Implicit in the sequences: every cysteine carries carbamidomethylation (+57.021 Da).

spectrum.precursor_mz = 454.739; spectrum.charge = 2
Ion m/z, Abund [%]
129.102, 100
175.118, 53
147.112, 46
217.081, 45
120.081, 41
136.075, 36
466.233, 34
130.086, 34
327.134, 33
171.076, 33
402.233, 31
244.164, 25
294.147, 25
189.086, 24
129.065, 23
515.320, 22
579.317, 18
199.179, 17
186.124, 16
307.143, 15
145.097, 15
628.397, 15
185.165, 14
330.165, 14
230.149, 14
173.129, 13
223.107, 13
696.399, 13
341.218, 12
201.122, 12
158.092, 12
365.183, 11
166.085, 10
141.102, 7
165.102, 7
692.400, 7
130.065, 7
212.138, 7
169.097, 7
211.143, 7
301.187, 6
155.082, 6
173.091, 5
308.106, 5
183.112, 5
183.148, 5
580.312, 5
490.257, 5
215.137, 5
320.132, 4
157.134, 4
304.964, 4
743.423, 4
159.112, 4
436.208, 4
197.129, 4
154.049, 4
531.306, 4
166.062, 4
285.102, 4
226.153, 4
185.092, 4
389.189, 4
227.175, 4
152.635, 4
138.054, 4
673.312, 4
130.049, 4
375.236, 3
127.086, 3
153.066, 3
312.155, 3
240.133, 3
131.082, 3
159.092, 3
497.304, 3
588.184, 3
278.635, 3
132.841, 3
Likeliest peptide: TDLITAM(+15.99)K
Reliability: very high, 99%
Modifications: oxidation on M7
Calculated mass: 907.4685 Da
Backbone bonds with an ion: 6 of 7
Order not shown by the fragments: T1-D2
Fragment matches:
  129.102 y1-H2O
  130.086 y1-NH3
  147.112 y1
  189.086 a2
  217.081 b2
  230.149 y2-CH4SO
  294.147 y2
  301.187 y3-CH4SO
  312.155 b3-H2O
  330.165 b3
  365.183 y3
  402.233 y4-CH4SO
  466.233 y4
  515.320 y5-CH4SO
  579.317 y5
  628.397 y6-CH4SO
  692.400 y6
  743.423 y7-CH4SO

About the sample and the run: Sample origin: Mus musculus. Sample details: material: male germ cells; fraction: fraction 2. Cleaved with trypsin. Acquisition: HCD on Q Exactive HF.